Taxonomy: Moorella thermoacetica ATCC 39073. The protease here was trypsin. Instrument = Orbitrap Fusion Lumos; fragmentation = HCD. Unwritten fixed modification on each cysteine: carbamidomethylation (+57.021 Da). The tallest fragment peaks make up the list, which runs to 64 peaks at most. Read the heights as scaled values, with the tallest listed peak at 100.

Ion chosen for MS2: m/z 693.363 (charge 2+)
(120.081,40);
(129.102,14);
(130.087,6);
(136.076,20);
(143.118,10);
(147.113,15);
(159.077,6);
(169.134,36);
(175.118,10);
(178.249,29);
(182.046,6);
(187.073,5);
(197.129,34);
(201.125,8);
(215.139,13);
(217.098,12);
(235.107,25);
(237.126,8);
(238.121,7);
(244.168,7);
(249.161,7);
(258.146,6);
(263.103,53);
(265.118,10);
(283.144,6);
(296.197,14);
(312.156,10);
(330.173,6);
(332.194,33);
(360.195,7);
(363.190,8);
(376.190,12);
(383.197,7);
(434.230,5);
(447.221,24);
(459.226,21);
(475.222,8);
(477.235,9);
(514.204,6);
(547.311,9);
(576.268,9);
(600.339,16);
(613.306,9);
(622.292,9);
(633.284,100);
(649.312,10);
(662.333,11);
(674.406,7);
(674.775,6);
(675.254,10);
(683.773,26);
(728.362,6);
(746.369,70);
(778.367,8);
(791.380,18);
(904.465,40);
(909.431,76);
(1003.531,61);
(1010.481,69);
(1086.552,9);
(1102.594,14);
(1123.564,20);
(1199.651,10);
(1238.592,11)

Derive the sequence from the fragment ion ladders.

The uncharged mass of the precursor at m/z 693.363 (2+) is 1384.711 Da.

y-ion series, C-terminus onward, starting at 19.018 (water plus a proton):
y1 147.113: +128.095 = K
y3 363.190: +216.077 = a mass that would fit D + T, or E + S
y4 434.230: +71.040 = A
y5 547.311: +113.081 = L/I
y6 662.333: +115.022 = D
y7 791.380: +129.047 = E
y8 904.465: +113.085 = L/I
y9 1003.531: +99.066 = V
y10 1102.594: +99.063 = V
y11 1199.651: +97.057 = P
Delta (MH+ - last y): 186.07 = a mass that would fit W, or A + D, or E + G

From the N-terminus, the b series, with one proton (1.007) as its origin:
b? 187.073: +186.066 = a mass that would fit W, or A + D, or E + G
b? 383.197: +196.124 = a mass that would fit P + V

These singly charged ions give only part of the sequence: [gap 186.066]PVVLEDLA[gap 216.077]K. Leu and Ile weigh the same, so both are written L.

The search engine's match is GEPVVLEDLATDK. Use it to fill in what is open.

- GE: calculated 186.064, observed 186.066
- TD: calculated 216.075, observed 216.077
Peptide mass: 1384.709 Da (calculated).

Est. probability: 99%
Labelled peaks: 147.11 -> y1; 363.19 -> y3; 434.23 -> y4; 547.31 -> y5; 662.33 -> y6; 791.38 -> y7; 904.47 -> y8; 1003.53 -> y9; 1102.59 -> y10; 1199.65 -> y11; 600.34 -> y11^2; 187.07 -> b2; 383.20 -> b4; 129.10 -> y1-H2O; 130.09 -> y1-NH3; 159.08 -> a2
Another precursor seems to contribute: FDLTYIGEDGQK, 2+, precursor 693.33. Ions: 263.10 -> b2; 332.19 -> y3; 376.19 -> b3; 447.22 -> y4; 477.24 -> b4; 576.27 -> y5; 633.28 -> y6; 746.37 -> y7; 909.43 -> y8; 1010.48 -> y9; 1123.56 -> y10; 1238.59 -> y11